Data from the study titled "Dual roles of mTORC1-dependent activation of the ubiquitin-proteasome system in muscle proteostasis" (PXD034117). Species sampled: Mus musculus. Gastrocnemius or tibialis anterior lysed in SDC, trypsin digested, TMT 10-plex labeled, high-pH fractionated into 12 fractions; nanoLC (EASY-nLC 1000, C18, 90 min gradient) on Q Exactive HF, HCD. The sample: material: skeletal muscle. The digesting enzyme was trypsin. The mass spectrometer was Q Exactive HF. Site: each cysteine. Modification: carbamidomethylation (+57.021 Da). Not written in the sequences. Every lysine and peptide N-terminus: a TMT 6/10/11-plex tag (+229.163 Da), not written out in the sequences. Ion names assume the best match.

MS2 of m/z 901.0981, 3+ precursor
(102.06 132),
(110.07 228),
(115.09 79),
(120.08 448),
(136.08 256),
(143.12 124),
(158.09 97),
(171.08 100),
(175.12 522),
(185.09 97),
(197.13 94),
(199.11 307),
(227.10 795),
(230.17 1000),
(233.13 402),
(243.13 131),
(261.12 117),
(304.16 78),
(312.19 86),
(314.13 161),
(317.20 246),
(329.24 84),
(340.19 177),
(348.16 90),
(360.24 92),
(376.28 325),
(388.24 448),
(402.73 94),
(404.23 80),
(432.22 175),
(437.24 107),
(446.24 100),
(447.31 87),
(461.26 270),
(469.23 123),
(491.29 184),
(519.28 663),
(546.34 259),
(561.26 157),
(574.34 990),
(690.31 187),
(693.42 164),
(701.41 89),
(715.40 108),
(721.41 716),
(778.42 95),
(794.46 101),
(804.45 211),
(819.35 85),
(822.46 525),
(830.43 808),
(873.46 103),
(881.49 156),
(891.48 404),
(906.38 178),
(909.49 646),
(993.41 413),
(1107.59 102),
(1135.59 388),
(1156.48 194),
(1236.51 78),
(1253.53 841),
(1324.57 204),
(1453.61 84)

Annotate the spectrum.
* 175.12 = y1
* 304.16 = y2
* 432.22 = y3
* 561.26 = y4
* 690.31 = y5
* 819.35 = y6
* 906.38 = y7
* 993.41 = y8
* 1156.48 = y9
* 1253.53 = y10
* 1324.57 = y11
* 1453.61 = y12
* 317.20 = b1
* 404.23 = b2
* 461.26 = b3
* 574.34 = b4
* 721.41 = b5
* 822.46 = b6
* 909.49 = b7
* 1135.59 = b9
* 158.09 = y1-NH3
* 1236.51 = y10-NH3
* 804.45 = b6-H2O
* 891.48 = b7-H2O
* 546.34 = a4
* 693.42 = a5
* 794.46 = a6
* 881.49 = a7
* 1107.59 = a9
* 185.09 = internal SP
* 199.11 = internal PE-CO
* 227.10 = internal PE
* 233.13 = internal PY-CO
* 243.13 = internal EI
* 261.12 = internal PY
* 314.13 = internal SPE
* 340.19 = internal PEI
* 348.16 = internal PYS
* 469.23 = internal PEIE
* 102.06 = imm E
* 120.08 = imm F
* 136.08 = imm Y
* 230.17 = cleaved tag

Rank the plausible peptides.
SSGLFTSPEIEAPYSSEEEQER
ID confidence: very strong, 99%
Alternatives: none

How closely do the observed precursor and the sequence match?
Expected m/z 901.0941; deviation +4.4 ppm.

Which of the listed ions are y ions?
y1, y2, y3, y4, y5, y6, y7, y8, y9, y10, y11 and y12.

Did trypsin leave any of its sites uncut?
No missed sites.